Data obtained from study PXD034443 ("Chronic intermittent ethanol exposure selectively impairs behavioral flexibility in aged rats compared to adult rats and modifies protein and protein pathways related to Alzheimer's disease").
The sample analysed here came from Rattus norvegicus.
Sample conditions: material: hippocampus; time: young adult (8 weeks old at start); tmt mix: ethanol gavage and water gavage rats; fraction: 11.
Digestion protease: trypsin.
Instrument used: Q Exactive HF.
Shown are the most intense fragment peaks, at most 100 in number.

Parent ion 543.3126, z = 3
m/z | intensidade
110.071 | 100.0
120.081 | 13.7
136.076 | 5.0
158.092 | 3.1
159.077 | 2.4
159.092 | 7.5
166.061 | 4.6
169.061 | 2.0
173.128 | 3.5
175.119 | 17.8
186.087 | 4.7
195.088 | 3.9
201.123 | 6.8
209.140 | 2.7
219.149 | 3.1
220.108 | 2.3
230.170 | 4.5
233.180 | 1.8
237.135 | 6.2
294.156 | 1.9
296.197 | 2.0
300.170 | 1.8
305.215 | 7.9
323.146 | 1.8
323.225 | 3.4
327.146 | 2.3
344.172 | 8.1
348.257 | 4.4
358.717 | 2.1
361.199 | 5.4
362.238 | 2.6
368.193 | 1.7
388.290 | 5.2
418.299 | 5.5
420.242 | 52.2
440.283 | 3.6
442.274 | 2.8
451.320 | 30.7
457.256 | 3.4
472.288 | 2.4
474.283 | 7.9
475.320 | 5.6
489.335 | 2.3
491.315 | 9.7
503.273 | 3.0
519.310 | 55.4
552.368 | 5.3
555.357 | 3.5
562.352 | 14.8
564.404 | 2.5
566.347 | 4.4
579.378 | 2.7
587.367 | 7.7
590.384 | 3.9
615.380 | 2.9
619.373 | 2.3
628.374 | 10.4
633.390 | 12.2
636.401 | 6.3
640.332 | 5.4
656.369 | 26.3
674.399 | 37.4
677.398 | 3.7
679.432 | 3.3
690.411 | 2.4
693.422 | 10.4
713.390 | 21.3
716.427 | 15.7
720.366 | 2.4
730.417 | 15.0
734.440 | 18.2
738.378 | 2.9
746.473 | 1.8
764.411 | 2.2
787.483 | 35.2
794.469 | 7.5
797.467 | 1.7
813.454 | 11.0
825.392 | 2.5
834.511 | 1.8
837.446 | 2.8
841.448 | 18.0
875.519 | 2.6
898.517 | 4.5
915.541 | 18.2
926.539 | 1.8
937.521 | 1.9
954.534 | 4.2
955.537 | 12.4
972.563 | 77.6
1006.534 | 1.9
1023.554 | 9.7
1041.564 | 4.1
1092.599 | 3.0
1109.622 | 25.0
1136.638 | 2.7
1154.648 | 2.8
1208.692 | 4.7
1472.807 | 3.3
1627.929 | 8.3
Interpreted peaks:
110.071,Imm-H
158.092,y1-NH3
159.092,Imm-W
173.128,internal LS-CO
175.119,y1
186.087,internal GQ
195.088,internal HG
201.123,internal LS
209.140,internal VH-CO
237.135,internal VH
294.156,internal VHG
300.170,internal LW
305.215,cleaved tag
323.146,internal HGQ
344.172,y2-NH3
361.199,y2
420.242,b1
457.256,y3-NH3
474.283,y3
491.315,a2
519.310,b2
587.367,y4
628.374,a3
656.369,b3
674.399,y5
713.390,b4
787.483,y6
813.454,a5
841.448,b5
898.517,y7-NH3
915.541,y7
926.539,a6
954.534,b6
955.537,y8-NH3
972.563,y8
1023.554,b7-H2O
1041.564,b7
1092.599,y9-NH3
1109.622,y9
1136.638,b8-H2O
1154.648,b8
1208.692,y10
1627.929,precursor
Interpretation: (tmtpro)-DVHGQLSILWR 99%
Modified residues: a TMTpro tag on the N-terminus
Chemical formula: C68[13C]7H119N19[15N]2O19
Error: -0.4 ppm
Share of listed intensity explained: 69%
Bond coverage: 10 of 10
From protein: Elongator complex protein 6 (Elp6, B2RYG8)
Species: Rattus norvegicus
Precursor neutral mass: 1626.916 Da